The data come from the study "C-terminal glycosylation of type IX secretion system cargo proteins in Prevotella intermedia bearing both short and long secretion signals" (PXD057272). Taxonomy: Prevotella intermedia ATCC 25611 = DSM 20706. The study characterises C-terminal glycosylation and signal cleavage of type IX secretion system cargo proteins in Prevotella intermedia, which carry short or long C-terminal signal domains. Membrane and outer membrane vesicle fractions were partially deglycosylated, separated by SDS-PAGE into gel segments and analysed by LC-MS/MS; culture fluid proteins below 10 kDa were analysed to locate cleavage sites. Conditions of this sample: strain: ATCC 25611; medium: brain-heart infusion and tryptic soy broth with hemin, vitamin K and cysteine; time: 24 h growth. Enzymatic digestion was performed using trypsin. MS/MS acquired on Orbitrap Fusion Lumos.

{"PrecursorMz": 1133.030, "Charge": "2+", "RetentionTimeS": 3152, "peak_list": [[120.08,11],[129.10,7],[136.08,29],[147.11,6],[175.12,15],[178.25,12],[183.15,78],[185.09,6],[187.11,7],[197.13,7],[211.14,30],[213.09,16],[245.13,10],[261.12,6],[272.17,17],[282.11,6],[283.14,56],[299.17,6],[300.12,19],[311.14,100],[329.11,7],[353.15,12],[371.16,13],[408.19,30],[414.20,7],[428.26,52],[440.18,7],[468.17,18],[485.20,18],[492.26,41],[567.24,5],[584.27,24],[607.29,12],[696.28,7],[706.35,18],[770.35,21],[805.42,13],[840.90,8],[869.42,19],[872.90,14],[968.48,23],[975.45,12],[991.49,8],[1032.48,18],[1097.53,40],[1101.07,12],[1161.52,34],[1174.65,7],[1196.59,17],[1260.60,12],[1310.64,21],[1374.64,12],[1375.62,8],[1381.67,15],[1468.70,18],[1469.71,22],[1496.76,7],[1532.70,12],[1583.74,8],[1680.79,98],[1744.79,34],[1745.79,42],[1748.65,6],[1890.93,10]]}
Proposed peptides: {"YFPIPDSANVEYVYDGLM(+15.99)R": "very strong"}
Mods: oxidation on M18; Chemical formula: C104H149N23O32S; Explained intensity: 75%; Backbone bonds with an ion: 13 of 18; Precursor neutral mass: 2264.045 Da; Stretches of unproven order: Y1-F2, P5-D6, S7-A8, G16-M18
Assigned peaks:
F immonium: 120.08
Y immonium: 136.08
y(1): 175.12
internal-PDS-H2O: 282.11
a(2): 283.14
internal-PDS: 300.12
b(2): 311.14
internal-PDSA: 371.16
b(3): 408.19
internal-ANVE: 414.20
y(4)-CH4SO: 428.26
internal-PDSAN: 485.20
y(4): 492.26
internal-PDSANV: 584.27
y(5): 607.29
y(6)-CH4SO: 706.35
y(6): 770.35
y(7)-CH4SO: 805.42
y(15)-CH4SO 2+: 840.90
y(7): 869.42
y(15) 2+: 872.90
y(8)-CH4SO: 968.48
y(8): 1032.48
y(9)-CH4SO: 1097.53
y(9): 1161.52
y(10)-CH4SO: 1196.59
y(10): 1260.60
y(11)-CH4SO: 1310.64
y(11): 1374.64
y(12)-CH4SO: 1381.67
y(13)-CH4SO: 1468.70
y(13)-CH4SO iso1: 1469.71
y(13): 1532.70
y(14)-CH4SO: 1583.74
y(15)-CH4SO: 1680.79
y(15): 1744.79
y(15) iso1: 1745.79
y(17)-CH4SO: 1890.93